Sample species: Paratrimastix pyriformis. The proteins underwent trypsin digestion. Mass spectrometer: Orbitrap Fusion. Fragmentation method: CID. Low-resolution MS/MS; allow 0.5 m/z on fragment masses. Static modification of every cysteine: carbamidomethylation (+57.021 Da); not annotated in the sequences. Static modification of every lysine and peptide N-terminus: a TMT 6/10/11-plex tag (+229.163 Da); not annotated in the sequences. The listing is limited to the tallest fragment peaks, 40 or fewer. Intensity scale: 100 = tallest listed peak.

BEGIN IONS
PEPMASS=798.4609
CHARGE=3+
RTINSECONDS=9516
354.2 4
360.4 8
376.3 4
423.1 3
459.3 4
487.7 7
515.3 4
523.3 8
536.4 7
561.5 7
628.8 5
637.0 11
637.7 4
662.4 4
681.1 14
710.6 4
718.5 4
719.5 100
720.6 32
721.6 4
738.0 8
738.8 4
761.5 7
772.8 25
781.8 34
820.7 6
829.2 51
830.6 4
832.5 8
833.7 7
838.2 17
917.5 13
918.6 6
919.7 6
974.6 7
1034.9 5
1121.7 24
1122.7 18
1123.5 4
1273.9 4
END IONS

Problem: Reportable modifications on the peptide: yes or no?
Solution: No modification to report.

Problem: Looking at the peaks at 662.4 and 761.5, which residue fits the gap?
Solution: The difference is 99.1, which corresponds to valine (V), residue mass 99.1.

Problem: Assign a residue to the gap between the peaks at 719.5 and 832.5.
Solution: The step is 113.0; leucine or isoleucine (L/I) has residue mass 113.1 and matches it.

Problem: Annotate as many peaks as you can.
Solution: y1 (376.3) | y2 (523.3) | y4 (719.5) | y4 2+ (360.4) | y5 (832.5) | y10 2+ (637.0) | y11 2+ (710.6) | b3 (515.3) | b4 (662.4) | b5 (761.5) | b7 (917.5) | b8 (974.6) | b9 (1121.7) | b9 2+ (561.5) | b12 2+ (681.1) | b13 2+ (738.0) | b14 2+ (781.8) | b15 2+ (838.2) | b14-H2O 2+ (772.8) | b15-H2O 2+ (829.2) | y4 13C (720.6) | b7 13C (918.6) | b9 13C (1122.7)

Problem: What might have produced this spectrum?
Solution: DAVFVGVGFPAANSIPVFK
Chance of being right: 0.99